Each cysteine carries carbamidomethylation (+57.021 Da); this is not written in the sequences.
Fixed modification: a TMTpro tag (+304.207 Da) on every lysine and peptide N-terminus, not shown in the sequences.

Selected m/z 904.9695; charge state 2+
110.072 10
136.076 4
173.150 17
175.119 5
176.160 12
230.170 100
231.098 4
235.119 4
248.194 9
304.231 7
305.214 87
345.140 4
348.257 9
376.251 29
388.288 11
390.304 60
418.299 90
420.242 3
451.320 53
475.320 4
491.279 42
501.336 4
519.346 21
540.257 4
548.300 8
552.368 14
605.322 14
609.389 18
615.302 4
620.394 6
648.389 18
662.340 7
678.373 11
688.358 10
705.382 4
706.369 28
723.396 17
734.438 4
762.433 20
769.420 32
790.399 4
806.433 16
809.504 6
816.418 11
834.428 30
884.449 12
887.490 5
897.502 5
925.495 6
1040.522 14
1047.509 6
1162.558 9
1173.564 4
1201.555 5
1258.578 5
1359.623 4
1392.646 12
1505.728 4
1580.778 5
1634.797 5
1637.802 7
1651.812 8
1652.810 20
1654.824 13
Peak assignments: 136.076 is immonium Y, 305.214 is cleaved tag, 345.140 is internal TEN, 390.304 is a1, 418.299 is b1, 451.320 is y1, 501.336 is b2-H2O, 519.346 is b2, 552.368 is y2, 609.389 is y3, 620.394 is a3, 648.389 is b3, 734.438 is a4, 762.433 is b4, 769.420 is y4, 884.449 is y5, 897.502 is a5, 925.495 is b5, 1040.522 is b6, 1047.509 is y6
Shortlist:
1) ITENYDCGTK (confidence 0.99)
PTMs: only the fixed ones; Formula: C65[13C]14H127N15[15N]4O26S; Precursor mass error: -1.5 ppm; Source protein: ATP-binding cassette sub-family F member 3 (ABCF3, Q9NUQ8); Position in protein: 96-105; Order not fixed by the main ion series: none

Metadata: The sample material stems from Homo sapiens. The sample: strain: HepaRG. Proteolytic enzyme: trypsin.